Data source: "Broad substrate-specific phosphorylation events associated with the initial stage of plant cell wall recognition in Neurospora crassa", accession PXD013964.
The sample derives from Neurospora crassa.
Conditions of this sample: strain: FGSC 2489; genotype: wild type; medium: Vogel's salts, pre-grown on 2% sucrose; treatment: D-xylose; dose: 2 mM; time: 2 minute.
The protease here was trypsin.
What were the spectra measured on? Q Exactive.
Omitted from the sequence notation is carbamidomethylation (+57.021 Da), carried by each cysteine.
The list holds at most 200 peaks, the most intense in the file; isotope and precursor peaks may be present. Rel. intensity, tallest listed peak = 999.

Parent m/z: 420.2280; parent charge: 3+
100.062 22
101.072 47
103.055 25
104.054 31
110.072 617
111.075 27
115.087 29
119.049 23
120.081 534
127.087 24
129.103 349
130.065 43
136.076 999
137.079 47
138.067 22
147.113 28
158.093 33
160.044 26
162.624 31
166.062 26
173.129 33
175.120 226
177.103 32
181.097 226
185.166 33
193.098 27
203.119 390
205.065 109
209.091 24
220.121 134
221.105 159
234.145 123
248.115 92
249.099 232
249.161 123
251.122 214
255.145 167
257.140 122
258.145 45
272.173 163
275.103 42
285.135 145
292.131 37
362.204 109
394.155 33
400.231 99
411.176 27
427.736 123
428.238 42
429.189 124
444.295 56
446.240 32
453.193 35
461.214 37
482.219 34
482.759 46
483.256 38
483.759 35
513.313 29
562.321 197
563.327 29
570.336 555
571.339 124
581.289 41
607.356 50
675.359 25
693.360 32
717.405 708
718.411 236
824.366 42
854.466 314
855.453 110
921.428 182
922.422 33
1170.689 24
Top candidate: IYQHFGIQPR, probability 99%
Mods: none; Chemical formula: C59H87N17O14; Theoretical neutral mass: 1257.6618 Da; Error: +0.3 ppm; Share of listed intensity explained: 60%; Protein: Nuclear pore protein (NCU01702, Q7RVQ2); Order not shown by the fragments: I1-Q3
Peak labels:
136.08,Y immonium
717.41,y6
110.07,H immonium
570.34,y5
120.08,F immonium
854.47,y7
718.41,y6+i
175.12,y1
255.15,y2-NH3
272.17,y2
285.14,int HF
429.19,int YQH
571.34,y5+i
249.16,a2
427.74,y7(2+)
257.14,int HF-CO
400.23,y3
137.08,Y immonium+i
101.07,Q immonium
258.15,int HF-CO+i
428.24,y7(2+)+i
292.13,int YQ
158.09,y1-NH3
446.24,int FGIQ
513.31,y4
111.08,H immonium+i